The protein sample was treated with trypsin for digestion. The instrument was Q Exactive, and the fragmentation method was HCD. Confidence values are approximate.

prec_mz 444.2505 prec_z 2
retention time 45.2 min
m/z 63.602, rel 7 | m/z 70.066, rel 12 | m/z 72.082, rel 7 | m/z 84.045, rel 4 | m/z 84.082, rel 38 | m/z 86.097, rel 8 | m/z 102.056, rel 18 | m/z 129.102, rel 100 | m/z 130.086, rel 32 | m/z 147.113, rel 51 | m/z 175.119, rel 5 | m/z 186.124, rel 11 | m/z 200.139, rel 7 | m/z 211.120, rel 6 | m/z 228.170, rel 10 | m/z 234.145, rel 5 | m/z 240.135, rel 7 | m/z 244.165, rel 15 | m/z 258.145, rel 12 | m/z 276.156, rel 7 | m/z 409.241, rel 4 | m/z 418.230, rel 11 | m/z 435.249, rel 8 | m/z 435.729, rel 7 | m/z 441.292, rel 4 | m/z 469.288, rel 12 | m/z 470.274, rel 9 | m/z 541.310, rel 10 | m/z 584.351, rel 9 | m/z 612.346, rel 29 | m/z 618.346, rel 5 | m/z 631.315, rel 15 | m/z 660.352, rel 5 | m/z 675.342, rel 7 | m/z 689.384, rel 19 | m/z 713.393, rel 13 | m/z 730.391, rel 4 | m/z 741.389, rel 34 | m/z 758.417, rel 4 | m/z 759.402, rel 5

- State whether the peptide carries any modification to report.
  No, nothing to report.

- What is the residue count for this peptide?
  8 residues in total.

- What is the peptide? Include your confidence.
  ARLEAAEK - almost certain

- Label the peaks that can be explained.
  - y1-18, 129.10
- y1, 147.11
- immonium K-17, 84.08
- b7, 741.39
- y1-17, 130.09
- b6, 612.35
- immonium E, 102.06
- a7, 713.39
- y2-18, 258.15
- y4, 418.23
- b5, 541.31
- b4, 470.27
- a6, 584.35
- precursor-18^2, 435.25
- immonium L/I, 86.10
- y2, 276.16
- b2-17, 211.12
- y6, 660.35
- immonium E-18, 84.05